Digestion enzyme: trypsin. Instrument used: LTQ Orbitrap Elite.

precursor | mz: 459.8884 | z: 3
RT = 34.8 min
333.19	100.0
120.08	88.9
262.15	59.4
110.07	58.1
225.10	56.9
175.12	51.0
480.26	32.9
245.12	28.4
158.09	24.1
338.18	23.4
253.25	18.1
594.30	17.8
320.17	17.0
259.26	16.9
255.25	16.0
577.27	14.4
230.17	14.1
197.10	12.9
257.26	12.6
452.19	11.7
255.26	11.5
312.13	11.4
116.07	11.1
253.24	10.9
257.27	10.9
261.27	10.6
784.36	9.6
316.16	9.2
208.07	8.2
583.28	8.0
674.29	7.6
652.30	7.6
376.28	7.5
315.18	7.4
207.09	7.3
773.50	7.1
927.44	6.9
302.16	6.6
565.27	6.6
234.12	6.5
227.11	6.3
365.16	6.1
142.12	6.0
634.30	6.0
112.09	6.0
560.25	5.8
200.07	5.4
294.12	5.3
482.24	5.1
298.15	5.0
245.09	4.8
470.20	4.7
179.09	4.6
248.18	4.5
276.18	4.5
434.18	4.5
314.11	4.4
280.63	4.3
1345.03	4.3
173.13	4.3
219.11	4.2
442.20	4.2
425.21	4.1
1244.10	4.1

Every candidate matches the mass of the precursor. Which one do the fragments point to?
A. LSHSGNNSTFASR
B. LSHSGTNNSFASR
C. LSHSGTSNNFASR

C
Matched fragment ions of the b and y series: 7 for A, 8 for B and 10 for C.

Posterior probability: 0.99
Annotated peaks: imm(H) (110.07); imm(R-NH3) (112.09); imm(F) (120.08); y1-NH3+ (158.09); a2+ (173.13); y1+ (175.12); internal-SH-CO (197.10); internal-SH-H2O (207.09); internal-FA (219.11); internal-SH (225.10); y2-NH3+ (245.12); y2+ (262.15); internal-SHS-H2O (294.12); internal-SHS (312.13); y3-H2O+ (315.18); y3-NH3+ (316.16); b3-H2O+ (320.17); y3+ (333.19); b3+ (338.18); b4+ (425.21); y4+ (480.26); b5+ (482.24); b6-H2O+ (565.27); y5-NH3+ (577.27); b6+ (583.28); y5+ (594.30); b7-H2O+ (652.30); b8+ (784.36)